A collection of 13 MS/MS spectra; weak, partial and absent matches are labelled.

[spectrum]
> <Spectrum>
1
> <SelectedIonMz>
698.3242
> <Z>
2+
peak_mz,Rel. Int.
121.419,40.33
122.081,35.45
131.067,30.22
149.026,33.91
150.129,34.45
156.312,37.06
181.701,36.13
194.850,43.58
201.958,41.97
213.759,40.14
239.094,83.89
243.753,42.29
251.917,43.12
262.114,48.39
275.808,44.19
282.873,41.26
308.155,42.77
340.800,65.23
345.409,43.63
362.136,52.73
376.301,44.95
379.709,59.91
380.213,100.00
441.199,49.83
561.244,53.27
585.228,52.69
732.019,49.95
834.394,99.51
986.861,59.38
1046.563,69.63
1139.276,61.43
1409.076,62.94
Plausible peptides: {"M(ox)VDISGDEASLSR": "60%"}
Precursor neutral mass: 1394.634 Da
Assignments:
362.136	b(3)
834.394	y(8)

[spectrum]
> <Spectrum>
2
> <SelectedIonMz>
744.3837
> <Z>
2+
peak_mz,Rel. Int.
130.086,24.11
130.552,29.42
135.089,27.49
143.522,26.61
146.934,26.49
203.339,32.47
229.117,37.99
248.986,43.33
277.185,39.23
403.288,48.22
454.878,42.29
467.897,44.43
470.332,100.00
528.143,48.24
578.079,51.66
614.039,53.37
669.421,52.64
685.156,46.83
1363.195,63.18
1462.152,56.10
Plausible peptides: {"LDTSEDSAGAAPLLK": "60%"}
Precursor neutral mass: 1486.753 Da
Assignments:
130.086	y(1)-NH3
229.117	b(2)
470.332	y(4)
669.421	y(7)

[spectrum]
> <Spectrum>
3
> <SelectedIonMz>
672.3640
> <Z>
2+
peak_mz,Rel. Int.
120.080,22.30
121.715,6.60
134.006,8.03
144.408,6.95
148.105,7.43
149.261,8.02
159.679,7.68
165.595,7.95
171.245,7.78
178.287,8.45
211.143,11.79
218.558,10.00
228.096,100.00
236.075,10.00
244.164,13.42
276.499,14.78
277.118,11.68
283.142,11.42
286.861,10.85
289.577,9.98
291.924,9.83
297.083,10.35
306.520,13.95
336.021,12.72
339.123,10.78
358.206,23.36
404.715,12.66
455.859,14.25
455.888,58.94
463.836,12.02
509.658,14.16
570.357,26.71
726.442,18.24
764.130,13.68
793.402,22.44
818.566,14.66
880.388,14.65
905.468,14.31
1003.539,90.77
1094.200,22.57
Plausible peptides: {"(ac)-ANLPILQFEEK": "90%"}
Modifications: acetylation on the N-terminus
Monoisotopic mass: 1342.7133 Da
Error: +0.1 ppm
Share of listed intensity explained: 32%
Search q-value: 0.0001
Precursor neutral mass: 1342.713 Da
Stretches of unproven order: A1-N2, P4-I5, L6-K11
Assignments:
120.080	F immonium
228.096	b(2)
793.402	y(6)
1003.539	y(8)

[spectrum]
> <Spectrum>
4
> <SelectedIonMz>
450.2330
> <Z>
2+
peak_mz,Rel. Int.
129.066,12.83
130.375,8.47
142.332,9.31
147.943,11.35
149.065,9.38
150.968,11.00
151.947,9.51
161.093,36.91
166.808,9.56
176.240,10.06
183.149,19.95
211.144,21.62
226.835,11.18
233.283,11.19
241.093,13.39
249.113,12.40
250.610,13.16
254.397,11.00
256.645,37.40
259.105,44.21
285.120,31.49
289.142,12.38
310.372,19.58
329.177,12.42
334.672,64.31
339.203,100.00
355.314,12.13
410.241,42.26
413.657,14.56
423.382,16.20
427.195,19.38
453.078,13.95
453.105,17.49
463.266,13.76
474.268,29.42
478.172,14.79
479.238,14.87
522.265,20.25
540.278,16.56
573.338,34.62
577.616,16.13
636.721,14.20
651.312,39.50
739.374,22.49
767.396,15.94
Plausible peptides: {"SNGAPIQAAA": "90%"}
Modifications: none
Monoisotopic mass: 898.4508 Da
Error: +0.7 ppm
Share of listed intensity explained: 37%
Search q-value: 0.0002
Precursor neutral mass: 898.451 Da
Stretches of unproven order: S1-G3, A4-P5, Q7-A8
Assignments:
161.093	y(2)
241.093	b(3)-H2O
259.105	b(3)
339.203	int PIQ
410.241	int APIQ
427.195	b(5)
522.265	b(6)-H2O
540.278	b(6)
651.312	b(7)-NH3
739.374	b(8)

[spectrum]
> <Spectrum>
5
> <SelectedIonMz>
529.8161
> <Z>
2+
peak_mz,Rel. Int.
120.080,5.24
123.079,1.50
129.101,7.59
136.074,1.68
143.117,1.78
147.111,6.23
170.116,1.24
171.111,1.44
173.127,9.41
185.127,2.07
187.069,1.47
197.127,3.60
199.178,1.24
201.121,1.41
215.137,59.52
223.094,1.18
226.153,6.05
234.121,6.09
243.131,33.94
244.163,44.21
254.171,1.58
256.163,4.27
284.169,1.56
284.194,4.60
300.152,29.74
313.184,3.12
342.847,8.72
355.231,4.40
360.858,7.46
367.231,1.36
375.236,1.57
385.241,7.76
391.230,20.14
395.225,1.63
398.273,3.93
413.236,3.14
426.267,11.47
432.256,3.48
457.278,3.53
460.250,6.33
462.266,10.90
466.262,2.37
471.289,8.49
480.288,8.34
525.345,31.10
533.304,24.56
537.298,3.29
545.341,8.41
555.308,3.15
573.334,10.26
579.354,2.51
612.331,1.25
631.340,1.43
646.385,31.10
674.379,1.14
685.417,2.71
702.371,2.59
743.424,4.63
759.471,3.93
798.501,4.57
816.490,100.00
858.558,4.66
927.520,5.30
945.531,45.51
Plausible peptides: {"IEGLLAAFPK": "99%"}
Modifications: none
Monoisotopic mass: 1057.6172 Da
Error: +0.4 ppm
Share of listed intensity explained: 72%
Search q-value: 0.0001
Precursor neutral mass: 1057.618 Da
Stretches of unproven order: none
Assignments:
120.080	F immonium
129.101	y(1)-H2O
143.117	int GL-CO
147.111	y(1)
171.111	int GL
185.127	int LA
187.069	int EG
215.137	a(2)
226.153	y(2)-H2O
243.131	b(2)
244.163	y(2)
256.163	int LAA
284.194	int GLL
300.152	b(3)
355.231	int GLLA
385.241	a(4)
391.230	y(3)
395.225	b(4)-H2O
413.236	b(4)
462.266	y(4)
533.304	y(5)
646.385	y(6)
759.471	y(7)
816.490	y(8)
927.520	y(9)-H2O
945.531	y(9)

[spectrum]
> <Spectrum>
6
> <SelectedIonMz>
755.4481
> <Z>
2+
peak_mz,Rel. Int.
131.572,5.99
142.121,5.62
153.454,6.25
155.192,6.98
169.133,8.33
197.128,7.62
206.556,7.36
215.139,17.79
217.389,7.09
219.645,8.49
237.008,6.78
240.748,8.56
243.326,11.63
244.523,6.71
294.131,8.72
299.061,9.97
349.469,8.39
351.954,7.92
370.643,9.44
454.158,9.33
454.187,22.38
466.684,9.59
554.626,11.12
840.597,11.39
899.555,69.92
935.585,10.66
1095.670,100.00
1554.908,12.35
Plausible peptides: {"LTEAPVPGTTLGILK": "60%"}
Precursor neutral mass: 1508.882 Da
Assignments:
197.128	b(2)-H2O
215.139	b(2)
899.555	y(9)
1095.670	y(11)

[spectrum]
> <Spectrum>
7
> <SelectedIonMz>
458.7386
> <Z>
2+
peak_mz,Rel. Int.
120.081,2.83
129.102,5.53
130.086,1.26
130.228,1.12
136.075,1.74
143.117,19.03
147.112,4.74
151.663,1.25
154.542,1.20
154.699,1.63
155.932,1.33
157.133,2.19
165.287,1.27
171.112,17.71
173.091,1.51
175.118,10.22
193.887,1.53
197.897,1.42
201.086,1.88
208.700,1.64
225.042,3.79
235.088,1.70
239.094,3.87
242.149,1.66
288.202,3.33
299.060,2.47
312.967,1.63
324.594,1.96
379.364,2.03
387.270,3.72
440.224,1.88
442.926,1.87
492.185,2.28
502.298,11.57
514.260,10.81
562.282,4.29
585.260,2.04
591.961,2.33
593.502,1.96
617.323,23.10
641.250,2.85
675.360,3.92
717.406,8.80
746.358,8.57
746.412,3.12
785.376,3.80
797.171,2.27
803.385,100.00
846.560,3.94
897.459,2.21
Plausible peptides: {"LGEDDVIR": "99%"}
Modifications: none
Monoisotopic mass: 915.4662 Da
Error: -3.8 ppm
Share of listed intensity explained: 65%
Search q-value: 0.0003
Precursor neutral mass: 915.463 Da
Stretches of unproven order: none
Assignments:
143.117	a(2)
171.112	b(2)
175.118	y(1)
288.202	y(2)
387.270	y(3)
502.298	y(4)
617.323	y(5)
746.358	y(6)
785.376	y(7)-H2O
803.385	y(7)

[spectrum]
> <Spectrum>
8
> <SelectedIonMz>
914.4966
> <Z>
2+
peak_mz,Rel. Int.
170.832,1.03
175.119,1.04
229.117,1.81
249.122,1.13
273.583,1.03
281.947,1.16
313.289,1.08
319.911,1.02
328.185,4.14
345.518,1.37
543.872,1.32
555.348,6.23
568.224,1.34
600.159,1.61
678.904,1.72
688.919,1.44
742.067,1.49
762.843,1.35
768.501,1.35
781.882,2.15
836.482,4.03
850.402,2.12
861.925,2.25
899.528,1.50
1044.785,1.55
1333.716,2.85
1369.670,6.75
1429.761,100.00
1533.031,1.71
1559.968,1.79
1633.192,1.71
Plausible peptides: {"LDVAPPSPQSPPSPPTLK": "90%"}
Modifications: none
Monoisotopic mass: 1826.9778 Da
Error: +0.5 ppm
Share of listed intensity explained: 72%
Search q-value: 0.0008
Precursor neutral mass: 1826.979 Da
Stretches of unproven order: L1-D2, P5-S10, P11-S13, P14-K18
Assignments:
229.117	b(2)
328.185	b(3)
555.348	y(5)
836.482	y(8)
1429.761	y(14)

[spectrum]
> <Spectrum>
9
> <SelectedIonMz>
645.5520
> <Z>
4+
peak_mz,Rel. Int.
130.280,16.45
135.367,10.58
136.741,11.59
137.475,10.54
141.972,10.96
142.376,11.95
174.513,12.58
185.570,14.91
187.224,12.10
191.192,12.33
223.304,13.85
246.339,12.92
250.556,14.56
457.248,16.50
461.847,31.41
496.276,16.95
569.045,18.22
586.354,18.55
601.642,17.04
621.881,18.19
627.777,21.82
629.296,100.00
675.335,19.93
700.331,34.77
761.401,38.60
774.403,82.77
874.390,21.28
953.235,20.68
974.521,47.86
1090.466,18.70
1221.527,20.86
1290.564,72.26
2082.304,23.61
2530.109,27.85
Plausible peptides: {"ALSELAMDSSTTLNAAESSAGDGAGPR": "60%"}
Precursor neutral mass: 2578.179 Da
Assignments:
457.248	y(5)
496.276	b(5)-H2O
629.296	y(7)
700.331	y(8)
874.390	y(10)

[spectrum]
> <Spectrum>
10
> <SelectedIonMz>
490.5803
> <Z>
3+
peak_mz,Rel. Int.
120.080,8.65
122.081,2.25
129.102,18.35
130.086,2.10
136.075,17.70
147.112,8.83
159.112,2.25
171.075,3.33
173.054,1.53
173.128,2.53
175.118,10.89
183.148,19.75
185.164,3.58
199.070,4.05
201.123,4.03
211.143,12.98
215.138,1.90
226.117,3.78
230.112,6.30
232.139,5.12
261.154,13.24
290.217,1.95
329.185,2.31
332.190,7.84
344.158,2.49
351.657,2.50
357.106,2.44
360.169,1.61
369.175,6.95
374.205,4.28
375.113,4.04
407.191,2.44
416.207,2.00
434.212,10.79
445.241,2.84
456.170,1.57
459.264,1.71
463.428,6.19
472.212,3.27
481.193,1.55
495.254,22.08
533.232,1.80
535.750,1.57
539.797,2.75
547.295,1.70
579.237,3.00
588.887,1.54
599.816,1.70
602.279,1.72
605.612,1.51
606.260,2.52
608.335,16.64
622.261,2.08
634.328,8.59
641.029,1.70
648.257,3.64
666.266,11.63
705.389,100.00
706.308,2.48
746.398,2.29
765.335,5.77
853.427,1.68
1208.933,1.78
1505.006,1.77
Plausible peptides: {"YKDGDSVPLYANK": "99%"}
Modifications: none
Monoisotopic mass: 1468.7198 Da
Error: -0.5 ppm
Share of listed intensity explained: 66%
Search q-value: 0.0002
Precursor neutral mass: 1468.719 Da
Stretches of unproven order: Y1-D3, G4-D5
Assignments:
129.102	y(1)-H2O
130.086	y(1)-NH3
136.075	Y immonium
147.112	y(1)
173.054	int DG
183.148	int PL-CO
211.143	int PL
261.154	y(2)
332.190	y(3)
374.205	int PLY
375.113	int DGDS
407.191	b(3)
445.241	int PLYA
495.254	y(4)
579.237	b(5)
608.335	y(5)
648.257	b(6)-H2O
666.266	b(6)
705.389	y(6)
765.335	b(7)

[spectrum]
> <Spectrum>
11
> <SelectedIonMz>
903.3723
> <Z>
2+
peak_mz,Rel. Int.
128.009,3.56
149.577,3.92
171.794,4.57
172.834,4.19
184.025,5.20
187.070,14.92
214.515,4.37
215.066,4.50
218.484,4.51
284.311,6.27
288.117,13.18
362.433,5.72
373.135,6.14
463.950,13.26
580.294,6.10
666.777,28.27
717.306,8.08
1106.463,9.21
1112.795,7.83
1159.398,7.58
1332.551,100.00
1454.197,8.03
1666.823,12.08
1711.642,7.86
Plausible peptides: {"DAGETPEASGSYSDYEK": "90%"}
Modifications: none
Monoisotopic mass: 1804.7275 Da
Error: +1.4 ppm
Share of listed intensity explained: 62%
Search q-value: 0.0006
Precursor neutral mass: 1804.730 Da
Stretches of unproven order: D1-A2, G3-E4, P6-E7, A8-K17
Assignments:
187.070	b(2)
288.117	int GET
373.135	b(4)
666.777	y(12)²⁺
717.306	y(13)²⁺
1106.463	y(10)
1332.551	y(12)

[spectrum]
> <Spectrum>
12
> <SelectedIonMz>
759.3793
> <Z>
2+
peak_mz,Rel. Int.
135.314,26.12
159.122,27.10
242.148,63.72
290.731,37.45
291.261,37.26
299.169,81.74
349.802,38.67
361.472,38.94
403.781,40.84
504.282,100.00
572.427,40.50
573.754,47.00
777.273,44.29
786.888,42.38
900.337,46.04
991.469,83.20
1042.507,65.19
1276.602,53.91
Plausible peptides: {"LQGLDGEATEPM(ox)IK": "90%"}
Modifications: oxidation on M12
Monoisotopic mass: 1516.7443 Da
Error: -0.2 ppm
Share of listed intensity explained: 42%
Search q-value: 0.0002
Precursor neutral mass: 1516.744 Da
Stretches of unproven order: L1-Q2, L4-D5, G6-E10, P11-K14
Assignments:
242.148	b(2)
299.169	b(3)
504.282	y(4)
991.469	y(9)
1276.602	y(12)

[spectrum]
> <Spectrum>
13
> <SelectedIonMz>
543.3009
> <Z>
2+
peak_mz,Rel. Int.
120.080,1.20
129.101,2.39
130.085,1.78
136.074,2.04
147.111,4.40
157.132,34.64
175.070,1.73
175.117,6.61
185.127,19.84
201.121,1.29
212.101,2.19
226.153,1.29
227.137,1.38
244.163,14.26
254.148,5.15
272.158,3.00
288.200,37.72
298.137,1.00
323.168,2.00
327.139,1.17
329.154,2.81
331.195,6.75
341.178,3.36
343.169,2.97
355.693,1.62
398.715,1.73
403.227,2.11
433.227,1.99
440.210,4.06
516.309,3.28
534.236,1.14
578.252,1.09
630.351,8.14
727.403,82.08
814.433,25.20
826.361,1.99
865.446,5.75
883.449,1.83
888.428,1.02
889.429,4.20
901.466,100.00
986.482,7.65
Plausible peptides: {"ALSSPNLDIR": "99%"}
Modifications: none
Monoisotopic mass: 1084.5877 Da
Error: -0.4 ppm
Share of listed intensity explained: 87%
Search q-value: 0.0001
Precursor neutral mass: 1084.587 Da
Stretches of unproven order: A1-L2
Assignments:
157.132	a(2)
175.070	int SS
175.117	y(1)
185.127	b(2)
201.121	int LS
212.101	int PN
244.163	a(3)
254.148	b(3)-H2O
272.158	b(3)
288.200	y(2)
341.178	b(4)-H2O
355.693	y(6)-NH3²⁺
398.715	y(7)-H2O²⁺
403.227	y(3)
440.210	int PNLD
516.309	y(4)
630.351	y(5)
727.403	y(6)
814.433	y(7)
883.449	y(8)-H2O
901.466	y(8)

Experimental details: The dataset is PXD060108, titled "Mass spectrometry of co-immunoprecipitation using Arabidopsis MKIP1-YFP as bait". Species: Arabidopsis thaliana. The proteins had been digested by trypsin. MS/MS acquired on Q Exactive. Where isotope peaks gave a fragment's charge, it was converted to its singly charged m/z.